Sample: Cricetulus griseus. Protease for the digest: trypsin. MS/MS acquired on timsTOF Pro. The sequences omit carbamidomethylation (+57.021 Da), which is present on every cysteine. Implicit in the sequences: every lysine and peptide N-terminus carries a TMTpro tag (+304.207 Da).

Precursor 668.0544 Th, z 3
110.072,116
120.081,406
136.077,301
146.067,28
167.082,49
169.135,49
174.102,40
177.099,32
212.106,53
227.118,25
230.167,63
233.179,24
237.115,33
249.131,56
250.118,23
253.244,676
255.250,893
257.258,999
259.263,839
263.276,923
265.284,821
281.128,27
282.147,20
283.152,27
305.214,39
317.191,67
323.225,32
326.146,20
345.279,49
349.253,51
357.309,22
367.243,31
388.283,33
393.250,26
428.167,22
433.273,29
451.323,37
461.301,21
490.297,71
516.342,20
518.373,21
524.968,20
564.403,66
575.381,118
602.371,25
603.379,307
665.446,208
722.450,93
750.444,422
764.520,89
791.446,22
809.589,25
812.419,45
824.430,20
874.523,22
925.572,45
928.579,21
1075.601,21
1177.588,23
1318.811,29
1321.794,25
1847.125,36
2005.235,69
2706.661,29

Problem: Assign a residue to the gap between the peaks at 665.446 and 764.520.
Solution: The gap is 99.074, which matches valine (V), residue mass 99.068.

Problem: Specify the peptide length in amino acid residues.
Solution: 12 residues.

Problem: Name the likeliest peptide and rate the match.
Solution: {"QGLFPNNYVTKI": 0.99}

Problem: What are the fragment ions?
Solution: imm F at 120.081; imm Y at 136.077; whole tag at 305.214; internal PNN at 326.146; b1 at 433.273; b2 at 490.297; y2 at 564.403; a3 at 575.381; b3 at 603.379; y3 at 665.446; a4 at 722.450; b4 at 750.444; y4 at 764.520; b7 at 1075.601